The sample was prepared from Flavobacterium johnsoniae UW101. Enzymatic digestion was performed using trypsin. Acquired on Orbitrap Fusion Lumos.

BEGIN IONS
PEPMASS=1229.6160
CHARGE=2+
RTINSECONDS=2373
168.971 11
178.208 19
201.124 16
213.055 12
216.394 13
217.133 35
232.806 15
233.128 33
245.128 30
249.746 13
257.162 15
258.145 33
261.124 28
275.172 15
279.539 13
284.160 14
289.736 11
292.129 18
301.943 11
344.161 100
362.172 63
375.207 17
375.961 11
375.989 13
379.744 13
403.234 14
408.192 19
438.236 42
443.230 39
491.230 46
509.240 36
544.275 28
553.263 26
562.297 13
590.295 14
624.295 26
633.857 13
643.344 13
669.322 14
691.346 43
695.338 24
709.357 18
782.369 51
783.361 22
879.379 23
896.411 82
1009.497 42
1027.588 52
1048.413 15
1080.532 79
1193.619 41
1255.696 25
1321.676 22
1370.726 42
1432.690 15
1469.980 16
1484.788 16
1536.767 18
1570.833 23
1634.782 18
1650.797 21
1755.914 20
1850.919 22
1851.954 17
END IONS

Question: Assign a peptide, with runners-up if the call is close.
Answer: FPYTVTVNNTQIAINSAADYQK, probability 0.99

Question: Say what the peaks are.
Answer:
ion	m/z
y2	275.172
y3	438.236
y4	553.263
y5	624.295
y6	695.338
y7	782.369
y8	896.411
y9	1009.497
y10	1080.532
y11	1193.619
y12	1321.676
y14	1536.767
y15	1650.797
y17	1850.919
b2	245.128
b3	408.192
b4	509.240
b6	709.357
y2-H2O	257.162
y2-NH3	258.145
y8-NH3	879.379
b4-H2O	491.230
b5-H2O	590.295
b6-H2O	691.346
a2	217.133
internal TV	201.124
internal PY-CO	233.128
internal PY	261.124
internal YQ	292.129
internal PYT-H2O	344.161
internal PYT	362.172

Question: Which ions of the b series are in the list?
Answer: b2, b3, b4 and b6.

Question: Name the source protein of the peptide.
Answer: Hypothetical lipoprotein (Fjoh_0159, A5FNM6), residues 69 to 90.

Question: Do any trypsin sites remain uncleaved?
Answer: Missed sites: 0.